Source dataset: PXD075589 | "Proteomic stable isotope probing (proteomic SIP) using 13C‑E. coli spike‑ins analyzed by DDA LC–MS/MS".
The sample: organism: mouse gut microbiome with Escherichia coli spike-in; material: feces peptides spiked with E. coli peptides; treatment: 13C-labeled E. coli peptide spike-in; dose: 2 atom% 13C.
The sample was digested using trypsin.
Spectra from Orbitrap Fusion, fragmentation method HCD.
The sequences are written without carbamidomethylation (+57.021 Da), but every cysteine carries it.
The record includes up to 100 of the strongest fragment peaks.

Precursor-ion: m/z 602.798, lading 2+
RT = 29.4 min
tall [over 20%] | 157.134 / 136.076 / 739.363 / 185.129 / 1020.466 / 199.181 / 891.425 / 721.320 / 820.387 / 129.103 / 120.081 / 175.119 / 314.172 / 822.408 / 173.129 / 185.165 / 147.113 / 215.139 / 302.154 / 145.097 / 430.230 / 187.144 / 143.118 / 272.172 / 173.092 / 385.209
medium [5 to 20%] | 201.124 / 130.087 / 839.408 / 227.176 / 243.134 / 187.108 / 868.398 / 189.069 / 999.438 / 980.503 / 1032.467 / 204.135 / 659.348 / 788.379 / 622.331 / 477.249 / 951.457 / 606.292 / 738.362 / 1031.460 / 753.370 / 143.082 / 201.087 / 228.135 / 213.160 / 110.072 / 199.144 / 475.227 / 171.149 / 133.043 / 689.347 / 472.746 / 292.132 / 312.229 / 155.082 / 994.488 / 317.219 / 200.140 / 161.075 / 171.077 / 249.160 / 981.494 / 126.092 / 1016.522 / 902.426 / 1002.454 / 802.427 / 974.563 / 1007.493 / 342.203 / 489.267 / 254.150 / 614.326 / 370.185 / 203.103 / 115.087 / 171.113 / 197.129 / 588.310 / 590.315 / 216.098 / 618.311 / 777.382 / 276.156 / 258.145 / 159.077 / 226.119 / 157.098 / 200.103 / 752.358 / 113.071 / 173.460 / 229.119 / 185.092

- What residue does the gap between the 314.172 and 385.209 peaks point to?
  Delta = 71.037; match: alanine (A) (residue mass 71.037).

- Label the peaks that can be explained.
  147.113 y1 +K, 204.135 y2 +G, 317.219 y3 +L, 477.249 y4 +C, 606.292 y5 +E, 721.320 y6 +D, 820.387 y7 +V, 891.425 y8 +A, 1020.466 y9 +E, 185.129 b2 +AL, 314.172 b3 +E, 385.209 b4 +A, 129.103 y1-H2O, 130.087 y1-NH3, 187.108 y2-NH3, 1002.454 y9-H2O, 157.134 a2, 133.043 imm C(cam)

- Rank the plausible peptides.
  ALEAVDECLGK
How sure: 99%

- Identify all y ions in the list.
  y1, y2, y3, y4, y5, y6, y7, y8 and y9.

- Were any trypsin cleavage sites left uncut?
  It has none.